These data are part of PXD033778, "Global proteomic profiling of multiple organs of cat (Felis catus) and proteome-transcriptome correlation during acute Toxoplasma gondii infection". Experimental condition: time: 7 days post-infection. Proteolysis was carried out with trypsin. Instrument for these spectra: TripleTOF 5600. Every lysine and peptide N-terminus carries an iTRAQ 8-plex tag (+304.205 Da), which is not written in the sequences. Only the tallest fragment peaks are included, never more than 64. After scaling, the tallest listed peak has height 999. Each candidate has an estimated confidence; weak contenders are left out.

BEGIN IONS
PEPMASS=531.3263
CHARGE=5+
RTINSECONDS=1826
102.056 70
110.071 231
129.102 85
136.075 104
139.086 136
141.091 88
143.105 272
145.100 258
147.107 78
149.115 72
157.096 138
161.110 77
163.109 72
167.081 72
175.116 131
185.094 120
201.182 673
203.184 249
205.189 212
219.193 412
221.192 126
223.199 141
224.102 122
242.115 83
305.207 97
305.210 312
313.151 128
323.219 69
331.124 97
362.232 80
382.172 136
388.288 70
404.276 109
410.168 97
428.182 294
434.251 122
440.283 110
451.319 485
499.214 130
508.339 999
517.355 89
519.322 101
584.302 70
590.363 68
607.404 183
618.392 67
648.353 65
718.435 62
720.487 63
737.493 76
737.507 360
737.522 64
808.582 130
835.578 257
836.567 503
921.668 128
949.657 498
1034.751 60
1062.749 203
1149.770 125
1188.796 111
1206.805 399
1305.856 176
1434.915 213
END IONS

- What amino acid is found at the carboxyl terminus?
  Lysine, i.e. K.

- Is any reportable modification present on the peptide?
  No, none.

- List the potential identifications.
  1. KVLLSGVEPSGADALVGK - 99%

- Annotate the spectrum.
  y2 = 508.339, b2 = 836.567, b3 = 949.657, y1 = 451.319, b6 = 1206.805, b1 = 737.507, cleaved tag = 305.210, b8 = 1434.915, b4 = 1062.749, y3 = 607.404, b7 = 1305.856, internal GV = 157.096, a2 = 808.582, internal PSGADA = 499.214, a3 = 921.668, internal PSGA = 313.151, b5 = 1149.770, b6-H2O = 1188.796, internal SGAD = 331.124, internal GV-CO = 129.102, imm. E = 102.056, y4 = 720.487, a4 = 1034.751

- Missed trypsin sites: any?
  The enzyme failed to cut after K1, giving a count of 1.